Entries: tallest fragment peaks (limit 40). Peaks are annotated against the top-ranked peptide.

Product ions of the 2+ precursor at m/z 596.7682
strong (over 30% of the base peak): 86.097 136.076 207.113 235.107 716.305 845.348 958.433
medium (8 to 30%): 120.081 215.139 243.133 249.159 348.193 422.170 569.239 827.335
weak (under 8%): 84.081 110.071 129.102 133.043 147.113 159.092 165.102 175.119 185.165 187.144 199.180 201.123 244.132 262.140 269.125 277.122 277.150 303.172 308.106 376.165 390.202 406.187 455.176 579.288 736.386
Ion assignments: immonium K-NH3 at 84.081, immonium L/I at 86.097, immonium F at 120.081, y1-H2O at 129.102, immonium C(cam) at 133.043, immonium Y at 136.076, y1 at 147.113, a2 at 207.113, internal-LE-CO at 215.139, b2 at 235.107, internal-LE at 243.133, y2-H2O at 244.132, y2 at 262.140, internal-FC[+57.0215] at 308.106, b3 at 348.193, internal-LEF at 390.202, y3 at 422.170, internal-FFC[+57.0215] at 455.176, y4 at 569.239, y5 at 716.305, y6-H2O at 827.335, y6 at 845.348, y7 at 958.433
Hits:
1) AYLEFFC[+57.0215]S[+27.9949]K	probable, 90%
Mods: carbamidomethylation on C7 and formylation on S8
Calculated monoisotopic mass: 1191.5270 Da
Share of listed intensity explained: 89%
Cleavages seen: 7 of 8
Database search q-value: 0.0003
Measured neutral mass: 1191.522 Da

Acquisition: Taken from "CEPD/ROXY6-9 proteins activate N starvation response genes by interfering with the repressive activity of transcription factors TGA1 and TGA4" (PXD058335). The biological source of the sample is Arabidopsis thaliana. Proteins were cut into peptides with trypsin. Instrument of acquisition: Q Exactive HF. Fragment m/z values are singly charged equivalents where a charge could be assigned, and as recorded otherwise.